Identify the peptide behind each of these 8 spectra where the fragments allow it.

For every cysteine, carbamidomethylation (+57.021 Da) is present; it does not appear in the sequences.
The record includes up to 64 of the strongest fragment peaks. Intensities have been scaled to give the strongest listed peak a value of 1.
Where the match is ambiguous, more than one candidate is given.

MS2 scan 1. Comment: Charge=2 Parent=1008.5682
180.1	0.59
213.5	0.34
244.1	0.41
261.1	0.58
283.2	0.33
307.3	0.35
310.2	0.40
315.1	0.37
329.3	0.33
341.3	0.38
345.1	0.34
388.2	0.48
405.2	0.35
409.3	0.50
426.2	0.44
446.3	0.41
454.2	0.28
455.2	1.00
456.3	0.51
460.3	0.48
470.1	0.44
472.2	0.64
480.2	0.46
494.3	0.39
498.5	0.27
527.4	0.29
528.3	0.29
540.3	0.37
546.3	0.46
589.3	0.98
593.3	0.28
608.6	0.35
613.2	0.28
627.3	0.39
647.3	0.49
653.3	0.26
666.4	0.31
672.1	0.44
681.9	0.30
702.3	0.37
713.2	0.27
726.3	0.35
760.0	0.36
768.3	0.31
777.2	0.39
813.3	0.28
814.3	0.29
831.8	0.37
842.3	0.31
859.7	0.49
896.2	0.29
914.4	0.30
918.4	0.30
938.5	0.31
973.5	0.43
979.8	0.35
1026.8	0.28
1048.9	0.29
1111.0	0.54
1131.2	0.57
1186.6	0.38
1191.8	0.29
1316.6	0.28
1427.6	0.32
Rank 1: LM[+15.9949]TQVLELVVDAVELSLK (confidence 0.90)
Neutral mass: 2015.122 Da
Order not fixed by the main ion series: L1-M2, T3-L6, L8-V9, V10-E14, L15-K18
Fragment ions: b2 at 261.1 | y4 at 460.3 | b4-H2O at 472.2 | y10-H2O 2+ or y10-NH3 2+ at 528.3 | b5 or y5 at 589.3 | y11 2+ at 593.3 | b6 at 702.3 | b7-H2O at 813.3 | b7-NH3 at 814.3 | y9 at 973.5 | y13 or b13 at 1427.6

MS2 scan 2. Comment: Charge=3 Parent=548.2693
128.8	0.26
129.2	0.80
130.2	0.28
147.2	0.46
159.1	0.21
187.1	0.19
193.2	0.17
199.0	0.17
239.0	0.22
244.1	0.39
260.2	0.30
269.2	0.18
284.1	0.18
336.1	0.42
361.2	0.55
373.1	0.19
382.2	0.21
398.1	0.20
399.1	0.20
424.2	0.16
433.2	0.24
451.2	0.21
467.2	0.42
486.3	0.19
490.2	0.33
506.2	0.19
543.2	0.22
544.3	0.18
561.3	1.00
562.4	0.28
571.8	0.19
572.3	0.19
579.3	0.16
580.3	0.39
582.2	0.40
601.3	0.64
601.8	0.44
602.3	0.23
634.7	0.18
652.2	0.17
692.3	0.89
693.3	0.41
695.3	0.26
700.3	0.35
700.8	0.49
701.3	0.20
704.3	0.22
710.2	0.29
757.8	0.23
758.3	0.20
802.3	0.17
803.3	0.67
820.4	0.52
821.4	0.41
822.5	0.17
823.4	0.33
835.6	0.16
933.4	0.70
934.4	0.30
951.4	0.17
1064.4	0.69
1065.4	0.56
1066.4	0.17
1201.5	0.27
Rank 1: GADPTHMIQMAETLK (confidence 0.99)
Neutral mass: 1641.786 Da
Order not fixed by the main ion series: G1-A2
Fragment ions: b2 or y1-H2O at 129.2 | y1 at 147.2 | b3 at 244.1 | y2 at 260.2 | y3 at 361.2 | b5-H2O at 424.2 | y8 2+ or b9-H2O 2+ at 467.2 | y4 at 490.2 | y5-H2O at 543.2 | y5 at 561.3 | y5 isotope at 562.4 | b6 at 579.3 | y10 2+ at 601.3 | y11 2+ at 652.2 | y6 at 692.3 | y6 isotope at 693.3 | y12 2+ at 700.8 | b7 at 710.2 | y13 2+ at 757.8 | y7-H2O at 802.3 | y7 at 820.4 | b8 at 823.4 | y8 at 933.4 | y8 isotope at 934.4 | b9 at 951.4 | y9 at 1064.4 | y9 isotope at 1065.4 | y10 at 1201.5

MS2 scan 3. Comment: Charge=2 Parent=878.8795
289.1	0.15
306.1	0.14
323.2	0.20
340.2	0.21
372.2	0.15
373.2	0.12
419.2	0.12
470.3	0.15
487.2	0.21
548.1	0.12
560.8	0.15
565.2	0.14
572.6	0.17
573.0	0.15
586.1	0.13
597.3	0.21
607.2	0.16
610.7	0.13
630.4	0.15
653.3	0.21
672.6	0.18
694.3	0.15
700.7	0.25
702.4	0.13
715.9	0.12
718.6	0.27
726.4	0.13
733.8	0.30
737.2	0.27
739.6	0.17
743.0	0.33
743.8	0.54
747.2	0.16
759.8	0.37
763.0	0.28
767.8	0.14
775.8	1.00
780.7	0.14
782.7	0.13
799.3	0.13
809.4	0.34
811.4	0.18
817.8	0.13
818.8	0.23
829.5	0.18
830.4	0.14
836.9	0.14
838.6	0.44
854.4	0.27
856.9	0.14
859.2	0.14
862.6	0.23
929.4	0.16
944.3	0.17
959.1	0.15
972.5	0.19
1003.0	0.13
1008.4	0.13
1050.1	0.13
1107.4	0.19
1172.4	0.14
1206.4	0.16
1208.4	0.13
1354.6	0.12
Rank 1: NPQM[+15.9949]VYDQAEEM[+15.9949]AAK (confidence 0.90)
Neutral mass: 1755.744 Da
Order not fixed by the main ion series: N1-Q3, V5-Y6, D7-A9, E11-M12, A13-K15
Fragment ions: y3 at 289.1 | b3-NH3 at 323.2 | b3 at 340.2 | y4-NH3 at 419.2 | b4 at 487.2 | y5 at 565.2 | y6 at 694.3 | y9 at 1008.4

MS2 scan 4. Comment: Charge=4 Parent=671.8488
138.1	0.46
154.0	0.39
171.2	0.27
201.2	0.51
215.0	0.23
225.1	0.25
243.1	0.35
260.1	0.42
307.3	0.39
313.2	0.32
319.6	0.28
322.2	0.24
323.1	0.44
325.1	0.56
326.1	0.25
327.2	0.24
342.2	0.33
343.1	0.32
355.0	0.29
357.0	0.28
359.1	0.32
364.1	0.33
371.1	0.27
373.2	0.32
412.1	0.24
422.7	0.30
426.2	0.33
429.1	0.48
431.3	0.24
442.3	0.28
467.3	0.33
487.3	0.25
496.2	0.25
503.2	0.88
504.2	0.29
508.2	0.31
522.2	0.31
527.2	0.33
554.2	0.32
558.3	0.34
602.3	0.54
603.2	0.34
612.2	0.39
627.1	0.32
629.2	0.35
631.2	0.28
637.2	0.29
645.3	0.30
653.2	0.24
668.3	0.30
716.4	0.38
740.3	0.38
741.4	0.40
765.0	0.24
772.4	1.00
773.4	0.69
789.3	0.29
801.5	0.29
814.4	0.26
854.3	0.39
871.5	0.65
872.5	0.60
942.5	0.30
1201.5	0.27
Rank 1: AM[+15.9949]PLDNSVDLEEIADLAVGLVGADLK (confidence 0.90)
Neutral mass: 2683.366 Da
Order not fixed by the main ion series: A1-L4, D5-V8, D9-E11, E12-L16, G19-L20, G22-D24, L25-K26
Fragment ions: y2 at 260.1 | b4-NH3 at 412.1 | b8 2+ at 422.7 | b4 at 429.1 | y5 at 503.2 | y5 isotope at 504.2 | y6 at 602.3 | y8 at 772.4 | y9 at 871.5 | y10 at 942.5 | b11 at 1201.5

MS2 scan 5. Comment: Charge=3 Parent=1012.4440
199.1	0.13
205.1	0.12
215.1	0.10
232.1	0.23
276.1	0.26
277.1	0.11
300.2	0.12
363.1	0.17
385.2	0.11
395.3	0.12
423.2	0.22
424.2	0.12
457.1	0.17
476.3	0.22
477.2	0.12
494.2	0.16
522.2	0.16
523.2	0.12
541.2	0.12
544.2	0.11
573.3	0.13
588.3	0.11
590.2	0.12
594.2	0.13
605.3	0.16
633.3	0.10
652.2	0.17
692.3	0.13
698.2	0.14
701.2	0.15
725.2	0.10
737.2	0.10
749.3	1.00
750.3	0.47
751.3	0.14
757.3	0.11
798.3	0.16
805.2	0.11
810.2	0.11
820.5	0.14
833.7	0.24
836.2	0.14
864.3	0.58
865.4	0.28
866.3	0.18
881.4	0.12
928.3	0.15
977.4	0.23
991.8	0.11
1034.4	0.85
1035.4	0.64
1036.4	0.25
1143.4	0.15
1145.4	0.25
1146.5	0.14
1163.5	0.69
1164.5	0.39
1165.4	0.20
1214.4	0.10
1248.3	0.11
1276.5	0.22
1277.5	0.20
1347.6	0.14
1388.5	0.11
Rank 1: GFAFVEM[+15.9949]ESEDEETAAIEGLDGSELMGR (confidence 0.99)
Neutral mass: 3034.310 Da
Order not fixed by the main ion series: G1-F2, E6-M7, E8-E10, D11-A15, G27-R28
Fragment ions: b2 at 205.1 | y2-NH3 at 215.1 | y2 at 232.1 | b3 at 276.1 | y3 at 363.1 | b4 at 423.2 | y4 at 476.3 | a5 at 494.2 | b5 at 522.2 | y5-NH3 at 588.3 | y5 at 605.3 | b6-H2O at 633.3 | y6 at 692.3 | y7 at 749.3 | y7 isotope at 750.3 | b7 at 798.3 | y8 at 864.3 | y8 isotope at 865.4 | y9 at 977.4 | y10 at 1034.4 | y10 isotope at 1035.4 | b10 at 1143.4 | y11 at 1163.5 | y11 isotope at 1164.5 | y12 at 1276.5 | y12 isotope at 1277.5 | y13 at 1347.6

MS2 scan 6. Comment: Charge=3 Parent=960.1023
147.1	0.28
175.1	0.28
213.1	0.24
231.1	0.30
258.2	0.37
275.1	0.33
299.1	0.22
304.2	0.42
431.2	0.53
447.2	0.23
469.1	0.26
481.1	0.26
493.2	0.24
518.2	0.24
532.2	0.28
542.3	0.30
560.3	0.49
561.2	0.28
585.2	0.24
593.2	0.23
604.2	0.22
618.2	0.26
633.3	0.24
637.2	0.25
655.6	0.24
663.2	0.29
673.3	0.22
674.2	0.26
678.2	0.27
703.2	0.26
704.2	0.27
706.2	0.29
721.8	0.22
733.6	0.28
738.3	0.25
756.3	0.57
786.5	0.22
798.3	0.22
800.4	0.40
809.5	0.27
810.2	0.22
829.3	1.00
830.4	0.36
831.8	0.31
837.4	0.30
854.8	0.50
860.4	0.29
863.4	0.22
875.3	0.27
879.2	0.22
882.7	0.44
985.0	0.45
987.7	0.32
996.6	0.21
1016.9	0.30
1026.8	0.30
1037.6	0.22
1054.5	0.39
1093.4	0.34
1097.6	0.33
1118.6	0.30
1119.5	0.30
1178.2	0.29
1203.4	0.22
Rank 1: ETLSSSDEDEFTSGQFGLQM[+15.9949]IEGVQK (confidence 0.90)
Neutral mass: 2877.285 Da
Order not fixed by the main ion series: E1-T2, L3-S5, S6-E10, F11-Q15, G17-M20, E22-V24
Fragment ions: y1 at 147.1 | b2-H2O at 213.1 | b2 at 231.1 | y2 at 275.1 | y4 or b4 at 431.2 | b5 at 518.2 | y5-H2O at 542.3 | y5 at 560.3 | y11 2+ at 633.3 | y6 at 673.3 | b15-H2O 2+ at 798.3 | b10 at 1093.4 | y10 at 1118.6

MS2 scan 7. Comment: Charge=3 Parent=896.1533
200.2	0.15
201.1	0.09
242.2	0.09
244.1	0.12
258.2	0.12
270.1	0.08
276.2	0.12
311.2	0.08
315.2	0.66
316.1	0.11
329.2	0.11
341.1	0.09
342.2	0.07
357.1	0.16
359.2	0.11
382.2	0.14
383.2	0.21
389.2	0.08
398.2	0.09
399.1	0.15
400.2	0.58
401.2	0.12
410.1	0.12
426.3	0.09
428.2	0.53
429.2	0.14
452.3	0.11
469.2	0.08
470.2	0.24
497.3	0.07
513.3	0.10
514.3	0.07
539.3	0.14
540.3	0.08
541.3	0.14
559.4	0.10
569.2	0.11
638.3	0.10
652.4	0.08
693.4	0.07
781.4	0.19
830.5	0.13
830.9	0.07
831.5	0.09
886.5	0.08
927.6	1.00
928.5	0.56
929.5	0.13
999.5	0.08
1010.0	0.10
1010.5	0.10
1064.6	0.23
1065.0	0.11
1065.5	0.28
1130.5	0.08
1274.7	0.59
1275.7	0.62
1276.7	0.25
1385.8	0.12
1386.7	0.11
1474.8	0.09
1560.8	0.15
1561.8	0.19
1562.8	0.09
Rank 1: AGADIIQTEGAVSAQPIHPGTLGLIEK (confidence 0.99)
Neutral mass: 2685.438 Da
Order not fixed by the main ion series: A1-A3, T8-A11, S13-Q15, P16-I17, G20-L22, G23-L24, E26-K27
Fragment ions: b3 at 200.2 | y2-H2O at 258.2 | y2 at 276.2 | b4 at 315.2 | y3 at 389.2 | a5 at 400.2 | b5-H2O at 410.1 | b5 at 428.2 | b5 isotope at 429.2 | a6 at 513.3 | b6 at 541.3 | y5 at 559.4 | b7-NH3 at 652.4 | y15 2+ at 781.4 | y8 at 830.5 | y16 2+ at 830.9 | y9 at 927.6 | y9 isotope at 928.5 | y20 2+ at 1010.0 | b11-NH3 at 1010.5 | y10 at 1064.6 | y22 2+ at 1130.5 | y12 at 1274.7 | y13-NH3 at 1385.8 | y13-NH3 isotope at 1386.7 | y15 at 1560.8

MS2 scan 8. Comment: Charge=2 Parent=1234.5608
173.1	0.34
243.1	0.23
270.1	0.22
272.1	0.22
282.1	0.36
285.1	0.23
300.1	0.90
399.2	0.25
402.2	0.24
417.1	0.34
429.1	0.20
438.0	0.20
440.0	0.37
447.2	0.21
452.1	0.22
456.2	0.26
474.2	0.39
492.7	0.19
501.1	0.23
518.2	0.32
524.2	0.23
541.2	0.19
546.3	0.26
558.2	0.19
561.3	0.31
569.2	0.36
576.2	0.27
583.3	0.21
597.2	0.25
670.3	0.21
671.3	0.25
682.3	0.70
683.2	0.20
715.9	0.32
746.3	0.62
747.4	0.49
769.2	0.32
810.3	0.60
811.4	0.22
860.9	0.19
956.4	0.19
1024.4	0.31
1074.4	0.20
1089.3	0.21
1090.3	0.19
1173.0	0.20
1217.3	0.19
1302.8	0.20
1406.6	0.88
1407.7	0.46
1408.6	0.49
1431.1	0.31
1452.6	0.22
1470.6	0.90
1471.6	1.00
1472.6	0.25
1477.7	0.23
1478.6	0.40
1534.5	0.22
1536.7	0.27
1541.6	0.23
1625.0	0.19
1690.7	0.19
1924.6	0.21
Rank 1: DTTVGLEFAPTTFYDGQGM[+15.9949]M[+15.9949]VR (confidence 0.60)
Neutral mass: 2467.107 Da
Fragment ions: b3-H2O at 300.1 | b4-H2O at 399.2 | b4 at 417.1 | b5-H2O at 456.2 | b5 at 474.2 | b6-H2O at 569.2 | y7 at 810.3 | y7 isotope at 811.4 | y13 at 1534.5

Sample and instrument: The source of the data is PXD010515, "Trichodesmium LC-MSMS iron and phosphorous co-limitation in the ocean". Sample origin: Trichodesmium erythraeum IMS101. Experimental condition: strain: IMS101. Proteolytic enzyme: trypsin. The mass spectrometer used for acquisition was Orbitrap Fusion. Expect fragment mass errors of up to 0.5 m/z.